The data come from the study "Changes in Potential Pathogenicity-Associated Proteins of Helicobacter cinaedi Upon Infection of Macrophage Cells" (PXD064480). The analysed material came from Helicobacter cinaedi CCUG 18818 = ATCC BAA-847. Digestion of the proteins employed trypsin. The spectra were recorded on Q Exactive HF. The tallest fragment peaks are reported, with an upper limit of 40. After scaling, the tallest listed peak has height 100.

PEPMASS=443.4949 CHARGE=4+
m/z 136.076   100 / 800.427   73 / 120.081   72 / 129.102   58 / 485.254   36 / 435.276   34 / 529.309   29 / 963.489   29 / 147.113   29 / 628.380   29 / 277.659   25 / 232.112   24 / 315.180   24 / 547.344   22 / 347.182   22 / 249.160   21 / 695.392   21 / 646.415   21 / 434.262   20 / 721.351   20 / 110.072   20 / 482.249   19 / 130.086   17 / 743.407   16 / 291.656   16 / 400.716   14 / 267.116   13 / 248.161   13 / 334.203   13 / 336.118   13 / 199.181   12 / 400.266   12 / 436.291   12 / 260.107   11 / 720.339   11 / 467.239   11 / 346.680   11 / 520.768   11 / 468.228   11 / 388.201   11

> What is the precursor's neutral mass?
Multiplying (m/z − 1.00728) by 4 gives a neutral mass of 1769.950 Da.

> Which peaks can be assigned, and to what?
y1-H2O: 129.102
y1-NH3: 130.086
imm Y: 136.076
y1: 147.113
a2: 232.112
b2: 260.107
b5++: 291.656
YGD internal: 336.118
b3: 388.201
y3: 400.266
y7++: 400.716
KPPI internal: 436.291
b4-H2O: 467.239
b4-NH3: 468.228
y8++: 482.249
b4: 485.254
y4: 529.309
y5: 628.380
b6: 695.392
y6: 743.407
y7: 800.427
y8: 963.489

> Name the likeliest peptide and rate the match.
C[Carbamidomethyl]VKPPIIYGDVERPK (confident)